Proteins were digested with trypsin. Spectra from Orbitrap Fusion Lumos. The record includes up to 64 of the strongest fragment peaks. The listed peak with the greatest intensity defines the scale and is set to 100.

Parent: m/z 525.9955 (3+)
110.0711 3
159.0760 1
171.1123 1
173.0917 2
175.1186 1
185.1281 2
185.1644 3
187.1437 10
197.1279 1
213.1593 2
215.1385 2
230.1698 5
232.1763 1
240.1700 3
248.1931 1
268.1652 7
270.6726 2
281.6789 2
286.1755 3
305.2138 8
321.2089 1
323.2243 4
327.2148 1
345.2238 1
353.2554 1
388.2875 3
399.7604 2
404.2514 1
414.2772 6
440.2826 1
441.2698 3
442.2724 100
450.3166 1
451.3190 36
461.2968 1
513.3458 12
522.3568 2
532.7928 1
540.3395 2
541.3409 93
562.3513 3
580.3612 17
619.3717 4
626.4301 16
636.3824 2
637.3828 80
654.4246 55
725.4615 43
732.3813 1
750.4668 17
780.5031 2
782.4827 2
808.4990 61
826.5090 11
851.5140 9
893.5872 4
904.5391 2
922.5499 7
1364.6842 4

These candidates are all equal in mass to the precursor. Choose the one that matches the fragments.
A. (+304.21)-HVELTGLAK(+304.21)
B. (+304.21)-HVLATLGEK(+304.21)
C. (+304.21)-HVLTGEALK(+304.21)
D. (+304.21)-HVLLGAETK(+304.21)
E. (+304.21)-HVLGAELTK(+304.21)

Which one? B, (+304.21)-HVLATLGEK(+304.21).

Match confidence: 99%
Fragment ions: 110.0711 Imm-H, 171.1123 internal LG, 173.0917 internal AT, 185.1281 internal LA, 185.1644 internal VL-CO, 187.1437 internal TL-CO, 197.1279 internal TL-H2O, 213.1593 internal VL, 215.1385 internal TL, 268.1652 internal LAT-H2O, 281.6789 y2-H2O^2+, 286.1755 internal LAT, 305.2138 whole tag, 414.2772 a1, 442.2724 b1, 451.3190 y1, 461.2968 b6-H2O^2+, 513.3458 a2, 541.3409 b2, 562.3513 y2-H2O, 580.3612 y2, 619.3717 y3-H2O, 626.4301 a3, 637.3828 y3, 654.4246 b3, 725.4615 b4, 750.4668 y4, 808.4990 b5-H2O, 826.5090 b5, 851.5140 y5, 904.5391 y6-H2O, 922.5499 y6